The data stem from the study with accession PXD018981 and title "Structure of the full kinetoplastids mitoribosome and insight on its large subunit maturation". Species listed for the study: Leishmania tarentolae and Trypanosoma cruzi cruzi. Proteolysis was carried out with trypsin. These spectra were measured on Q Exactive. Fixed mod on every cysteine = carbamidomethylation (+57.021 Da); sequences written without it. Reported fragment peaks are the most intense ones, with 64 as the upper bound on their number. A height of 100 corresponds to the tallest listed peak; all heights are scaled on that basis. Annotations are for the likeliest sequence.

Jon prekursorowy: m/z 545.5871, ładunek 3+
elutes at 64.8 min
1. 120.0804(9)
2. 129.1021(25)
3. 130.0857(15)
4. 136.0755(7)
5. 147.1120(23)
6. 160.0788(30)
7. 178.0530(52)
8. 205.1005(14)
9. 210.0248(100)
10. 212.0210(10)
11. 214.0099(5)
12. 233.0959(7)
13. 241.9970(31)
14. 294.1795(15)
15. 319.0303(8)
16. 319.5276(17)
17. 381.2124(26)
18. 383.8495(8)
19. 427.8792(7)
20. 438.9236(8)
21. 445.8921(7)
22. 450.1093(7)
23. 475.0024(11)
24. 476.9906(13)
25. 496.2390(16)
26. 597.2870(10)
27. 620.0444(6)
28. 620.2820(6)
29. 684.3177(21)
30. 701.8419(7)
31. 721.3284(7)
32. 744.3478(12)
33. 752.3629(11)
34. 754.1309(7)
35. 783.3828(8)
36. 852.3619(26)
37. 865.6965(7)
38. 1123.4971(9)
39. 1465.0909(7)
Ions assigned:
- 147.1120: y1 +K
- 294.1795: y2 +F
- 381.2124: y3 +S
- 496.2390: y4 +N(deam)
- 597.2870: y5 +T
- 684.3177: y6 +S
- 783.3828: y7 +V
- 701.8419: y12++
- 752.3629: y13++ +T
- 233.0959: b2 +MT
- 852.3619: b7
- 129.1021: y1-H2O
- 130.0857: y1-NH3
- 205.1005: a2
- 120.0804: F immonium
- 136.0755: Y immonium
Proposed peptide: MTYREGNVSTN(deam)SFK, probability 0.99
PTMs: deamidation on N11; Formula: C69H107N19O25S; Theoretical neutral mass: 1633.7406 Da; Precursor mass error: -0.7 ppm; Intensity explained: 39%; Bonds covered: 9 of 13; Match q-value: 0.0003; Observed mass: 1633.739 Da; Residues the ladder does not order: Y3-N7